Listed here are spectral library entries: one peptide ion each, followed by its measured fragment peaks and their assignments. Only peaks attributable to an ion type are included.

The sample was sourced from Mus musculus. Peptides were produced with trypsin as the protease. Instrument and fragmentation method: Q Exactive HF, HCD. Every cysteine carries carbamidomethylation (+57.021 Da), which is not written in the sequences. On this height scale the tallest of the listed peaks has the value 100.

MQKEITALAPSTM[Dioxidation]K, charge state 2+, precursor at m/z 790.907
101.071 22 imm. Q
102.055 10 imm. E
104.053 31 imm. M
129.102 100 y1-H2O+
130.086 10 y1-NH3+
147.113 30 y1+
243.079 13 b2-NH3+
260.107 25 b2+
286.176 8 internal ITA
310.143 20 y2+
357.216 7 internal TALA
371.229 7 internal KEI
411.191 14 y3+
498.225 10 y4+
517.245 17 b4+
577.262 9 y5-H2O+
595.276 75 y5+
951.488 10 y9+
Posterior probability: 0.90